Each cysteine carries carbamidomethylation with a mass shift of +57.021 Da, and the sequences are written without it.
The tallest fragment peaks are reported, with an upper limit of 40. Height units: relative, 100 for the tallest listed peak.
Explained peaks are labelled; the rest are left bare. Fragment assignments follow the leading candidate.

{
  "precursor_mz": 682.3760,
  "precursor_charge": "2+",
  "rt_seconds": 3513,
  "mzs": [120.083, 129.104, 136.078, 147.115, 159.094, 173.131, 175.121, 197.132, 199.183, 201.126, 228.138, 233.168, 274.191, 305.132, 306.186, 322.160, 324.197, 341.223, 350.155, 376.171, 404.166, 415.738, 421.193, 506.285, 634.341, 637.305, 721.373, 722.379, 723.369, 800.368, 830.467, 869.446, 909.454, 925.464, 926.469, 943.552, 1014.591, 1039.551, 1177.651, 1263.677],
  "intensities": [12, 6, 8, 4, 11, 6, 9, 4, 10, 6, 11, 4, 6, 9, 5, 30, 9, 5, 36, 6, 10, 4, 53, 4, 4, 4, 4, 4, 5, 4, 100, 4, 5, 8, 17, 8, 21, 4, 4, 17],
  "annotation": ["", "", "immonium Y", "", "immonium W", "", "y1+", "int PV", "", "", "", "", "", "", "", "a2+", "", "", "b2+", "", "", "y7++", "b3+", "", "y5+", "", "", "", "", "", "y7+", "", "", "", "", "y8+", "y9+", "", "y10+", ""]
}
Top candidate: WYAIPVITNMR - 99%
PTMs: none
Calculated mass: 1362.7118 Da
Precursor error: +18.8 ppm
Explained intensity: 61%
Bonds covered: 6 of 10

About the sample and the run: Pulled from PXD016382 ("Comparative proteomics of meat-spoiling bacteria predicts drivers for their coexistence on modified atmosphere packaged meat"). Experimental condition: material: bacterial cells; medium: meat simulation medium; time: exponential growth phase. Protease for the digest: trypsin. Fragmentation: HCD; instrument: Q Exactive HF-X.